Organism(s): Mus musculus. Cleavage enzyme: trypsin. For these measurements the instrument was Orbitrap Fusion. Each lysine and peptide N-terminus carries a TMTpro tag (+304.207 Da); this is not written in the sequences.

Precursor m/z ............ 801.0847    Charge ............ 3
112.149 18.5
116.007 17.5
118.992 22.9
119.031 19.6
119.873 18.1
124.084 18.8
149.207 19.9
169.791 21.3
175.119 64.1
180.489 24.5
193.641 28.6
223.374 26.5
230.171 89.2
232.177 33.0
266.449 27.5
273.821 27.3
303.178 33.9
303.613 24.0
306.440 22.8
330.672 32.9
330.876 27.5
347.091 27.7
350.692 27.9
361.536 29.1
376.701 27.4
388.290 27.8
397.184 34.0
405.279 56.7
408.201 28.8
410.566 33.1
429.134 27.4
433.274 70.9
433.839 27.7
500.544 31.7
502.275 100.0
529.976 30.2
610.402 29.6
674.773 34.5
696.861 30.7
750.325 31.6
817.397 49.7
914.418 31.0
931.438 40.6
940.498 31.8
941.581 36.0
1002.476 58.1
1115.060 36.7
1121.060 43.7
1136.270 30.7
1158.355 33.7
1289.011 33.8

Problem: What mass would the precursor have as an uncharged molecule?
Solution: 2400.232 Da, i.e. (m/z − 1.00728) × 3.

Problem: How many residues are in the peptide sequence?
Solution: 14 residues.

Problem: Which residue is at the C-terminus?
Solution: Residue: arginine (R).

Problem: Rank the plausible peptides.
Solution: QFEEEKANWEAQQR
Probability: 99%

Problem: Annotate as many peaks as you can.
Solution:
ion	m/z
y1+	175.119
y2+	303.178
y4+	502.275
y6+	817.397
y7+	931.438
y8+	1002.476
b1+	433.274
y7-NH3+	914.418
a1+	405.279

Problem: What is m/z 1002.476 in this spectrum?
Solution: The peak at m/z 1002.476 belongs to y8+, i.e. the last 8 residues (ANWEAQQR), charge 1+.